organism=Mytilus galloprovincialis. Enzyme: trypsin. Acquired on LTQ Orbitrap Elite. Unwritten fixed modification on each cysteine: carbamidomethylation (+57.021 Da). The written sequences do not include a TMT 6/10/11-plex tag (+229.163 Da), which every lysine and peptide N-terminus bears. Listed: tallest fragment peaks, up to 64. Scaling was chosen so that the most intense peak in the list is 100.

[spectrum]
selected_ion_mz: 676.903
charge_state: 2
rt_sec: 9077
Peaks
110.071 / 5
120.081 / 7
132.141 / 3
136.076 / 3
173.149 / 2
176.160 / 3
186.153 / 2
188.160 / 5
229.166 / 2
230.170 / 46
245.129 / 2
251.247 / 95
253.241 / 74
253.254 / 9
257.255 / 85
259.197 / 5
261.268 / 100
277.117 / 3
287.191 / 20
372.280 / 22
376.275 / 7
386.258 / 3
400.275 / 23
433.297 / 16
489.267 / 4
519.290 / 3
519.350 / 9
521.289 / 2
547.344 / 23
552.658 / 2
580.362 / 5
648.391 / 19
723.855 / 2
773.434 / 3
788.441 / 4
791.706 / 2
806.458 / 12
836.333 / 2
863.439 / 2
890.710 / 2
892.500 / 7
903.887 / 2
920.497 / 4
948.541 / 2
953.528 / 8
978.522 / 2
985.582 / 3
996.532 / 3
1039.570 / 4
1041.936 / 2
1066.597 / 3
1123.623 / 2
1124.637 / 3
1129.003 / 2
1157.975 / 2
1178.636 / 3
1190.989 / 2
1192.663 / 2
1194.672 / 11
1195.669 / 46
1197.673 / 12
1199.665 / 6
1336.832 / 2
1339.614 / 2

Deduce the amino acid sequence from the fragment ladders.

The precursor, m/z 676.903 with charge state 2+, has neutral mass 1351.791 Da.

y series, C-terminal end first, starting from the mass of water plus a proton (19.018):
y1 376.275: +357.257 = K(+229.16)
y2 433.297: +57.022 = G
y3 580.362: +147.065 = F
y5 806.458: +226.096 = a gap consistent with E + P
y6 953.528: +147.070 = F
From the last y ion to the intact peptide (MH+): 399.27 = a gap consistent with A + V, or G + L/I, after taking off the terminal +229.16

Reading from the N-terminal end, the b series starts at a proton (1.007):
b1 287.191: +286.184 = G with the terminal +229.16
b2 400.275: +113.084 = L/I
b3 547.344: +147.069 = F
b5 773.434: +226.090 = a gap consistent with E + P
b6 920.497: +147.063 = F
Last b -> MH+ - H2O (whole peptide): 414.29 = a gap consistent with G + K(+229.16)

These singly charged ions give only part of the sequence: GLF<226.090>FGK. I and L are not distinguished.

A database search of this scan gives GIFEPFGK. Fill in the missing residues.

- EP: calculated 226.095, observed 226.090
Its calculated mass is 1351.791 Da, and the precursor gives 1351.791.

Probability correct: 0.99
Identified fragments: 376.28 -> y1 +K, 433.30 -> y2 +G, 580.36 -> y3 +F, 806.46 -> y5 +EP, 953.53 -> y6 +F, 287.19 -> b1 +G, 400.28 -> b2 +I, 547.34 -> b3 +F, 773.43 -> b5 +EP, 920.50 -> b6 +F, 788.44 -> y5-H2O, 259.20 -> a1, 372.28 -> a2, 519.35 -> a3, 120.08 -> immonium F, 230.17 -> intact tag